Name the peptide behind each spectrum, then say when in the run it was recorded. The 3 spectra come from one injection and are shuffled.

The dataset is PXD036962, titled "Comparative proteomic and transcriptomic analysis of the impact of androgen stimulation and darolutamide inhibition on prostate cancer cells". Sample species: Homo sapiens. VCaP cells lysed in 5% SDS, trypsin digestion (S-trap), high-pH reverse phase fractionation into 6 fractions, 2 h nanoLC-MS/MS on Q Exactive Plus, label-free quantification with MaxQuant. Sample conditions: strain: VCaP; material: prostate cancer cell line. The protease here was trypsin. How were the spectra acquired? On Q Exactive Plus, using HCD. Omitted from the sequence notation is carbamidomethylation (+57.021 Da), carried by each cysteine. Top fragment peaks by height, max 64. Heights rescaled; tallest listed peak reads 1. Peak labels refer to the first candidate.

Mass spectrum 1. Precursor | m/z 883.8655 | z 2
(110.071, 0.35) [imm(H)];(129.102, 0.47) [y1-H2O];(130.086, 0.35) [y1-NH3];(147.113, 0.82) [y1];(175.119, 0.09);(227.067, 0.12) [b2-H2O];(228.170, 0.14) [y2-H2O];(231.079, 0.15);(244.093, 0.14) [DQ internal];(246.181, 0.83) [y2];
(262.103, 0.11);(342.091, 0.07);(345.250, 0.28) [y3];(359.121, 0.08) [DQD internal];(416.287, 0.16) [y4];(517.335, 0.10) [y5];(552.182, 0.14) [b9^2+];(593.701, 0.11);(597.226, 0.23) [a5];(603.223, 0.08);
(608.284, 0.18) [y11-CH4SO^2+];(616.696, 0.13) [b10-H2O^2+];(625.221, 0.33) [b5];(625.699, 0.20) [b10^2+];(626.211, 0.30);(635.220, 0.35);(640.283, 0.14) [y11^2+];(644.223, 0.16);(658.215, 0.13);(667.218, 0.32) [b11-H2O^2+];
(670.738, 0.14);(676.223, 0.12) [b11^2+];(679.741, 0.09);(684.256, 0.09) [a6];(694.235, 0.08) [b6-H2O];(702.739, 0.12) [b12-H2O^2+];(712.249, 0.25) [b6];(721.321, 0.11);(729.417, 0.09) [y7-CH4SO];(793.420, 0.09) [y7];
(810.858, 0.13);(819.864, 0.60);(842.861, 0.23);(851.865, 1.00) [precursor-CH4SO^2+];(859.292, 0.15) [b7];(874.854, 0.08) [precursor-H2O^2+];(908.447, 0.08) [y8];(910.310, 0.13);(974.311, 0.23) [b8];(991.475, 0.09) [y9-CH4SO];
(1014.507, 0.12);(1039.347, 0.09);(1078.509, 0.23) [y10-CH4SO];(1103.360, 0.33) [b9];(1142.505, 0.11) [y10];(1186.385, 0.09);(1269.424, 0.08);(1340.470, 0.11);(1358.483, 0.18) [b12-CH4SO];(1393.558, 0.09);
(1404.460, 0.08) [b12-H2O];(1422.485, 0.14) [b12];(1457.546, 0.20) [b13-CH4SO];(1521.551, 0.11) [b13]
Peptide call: (ac)-SDQDHSM(ox)DEM(ox)TAVVK, probability 0.99
Recorded at 28.1 min

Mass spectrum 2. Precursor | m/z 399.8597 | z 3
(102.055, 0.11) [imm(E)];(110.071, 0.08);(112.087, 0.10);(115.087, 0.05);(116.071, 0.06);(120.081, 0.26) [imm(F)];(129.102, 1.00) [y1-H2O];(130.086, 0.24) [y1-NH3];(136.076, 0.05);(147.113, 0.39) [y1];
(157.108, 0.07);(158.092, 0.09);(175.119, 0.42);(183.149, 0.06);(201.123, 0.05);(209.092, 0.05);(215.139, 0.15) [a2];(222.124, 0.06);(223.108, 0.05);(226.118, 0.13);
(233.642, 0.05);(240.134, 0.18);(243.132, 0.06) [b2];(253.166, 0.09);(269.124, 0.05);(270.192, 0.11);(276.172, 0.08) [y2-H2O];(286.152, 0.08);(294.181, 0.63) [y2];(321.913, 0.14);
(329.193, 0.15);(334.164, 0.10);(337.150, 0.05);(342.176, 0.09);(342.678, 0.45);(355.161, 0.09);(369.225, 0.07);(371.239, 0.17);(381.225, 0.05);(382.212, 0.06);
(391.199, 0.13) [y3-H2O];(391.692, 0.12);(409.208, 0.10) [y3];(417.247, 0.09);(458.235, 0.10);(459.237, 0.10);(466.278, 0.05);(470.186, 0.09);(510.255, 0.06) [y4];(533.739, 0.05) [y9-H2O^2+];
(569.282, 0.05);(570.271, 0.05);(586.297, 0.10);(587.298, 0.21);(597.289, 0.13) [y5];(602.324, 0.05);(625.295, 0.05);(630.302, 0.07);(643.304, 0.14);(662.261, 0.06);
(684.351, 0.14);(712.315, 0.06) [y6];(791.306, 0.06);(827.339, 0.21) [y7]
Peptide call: LEKDDSTDFK, probability 0.99
Recorded at 25.1 min

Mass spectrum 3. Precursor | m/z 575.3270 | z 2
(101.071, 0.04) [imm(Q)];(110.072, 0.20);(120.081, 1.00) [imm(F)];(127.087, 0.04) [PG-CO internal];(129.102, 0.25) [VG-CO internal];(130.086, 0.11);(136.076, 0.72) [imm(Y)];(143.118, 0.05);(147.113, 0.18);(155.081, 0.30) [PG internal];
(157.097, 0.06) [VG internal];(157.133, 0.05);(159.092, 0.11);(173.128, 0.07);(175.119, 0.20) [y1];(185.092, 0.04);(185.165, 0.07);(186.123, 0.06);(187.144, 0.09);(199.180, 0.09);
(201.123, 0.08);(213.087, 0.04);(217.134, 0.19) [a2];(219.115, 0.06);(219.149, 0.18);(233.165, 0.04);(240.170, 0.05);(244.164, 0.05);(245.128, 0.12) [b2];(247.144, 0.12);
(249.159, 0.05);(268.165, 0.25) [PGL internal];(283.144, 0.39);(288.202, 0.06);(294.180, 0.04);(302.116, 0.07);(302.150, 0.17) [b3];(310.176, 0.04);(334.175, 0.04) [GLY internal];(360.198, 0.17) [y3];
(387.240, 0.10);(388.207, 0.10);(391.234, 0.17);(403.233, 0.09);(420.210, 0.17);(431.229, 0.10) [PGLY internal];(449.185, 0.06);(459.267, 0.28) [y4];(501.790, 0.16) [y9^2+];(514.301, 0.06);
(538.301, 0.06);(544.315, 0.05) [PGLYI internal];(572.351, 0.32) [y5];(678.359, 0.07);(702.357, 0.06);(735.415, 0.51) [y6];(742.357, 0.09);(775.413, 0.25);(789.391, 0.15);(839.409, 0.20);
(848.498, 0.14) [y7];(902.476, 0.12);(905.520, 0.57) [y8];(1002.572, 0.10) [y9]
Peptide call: FPGLYIVGQR, probability 0.99
Likely interfering peptide: VFLSGMPELR (2+, m/z 574.81): b2 247.14, y2 288.20, y4 514.30, y6 702.36, y7 789.39, y8 902.48
Recorded at 70.8 min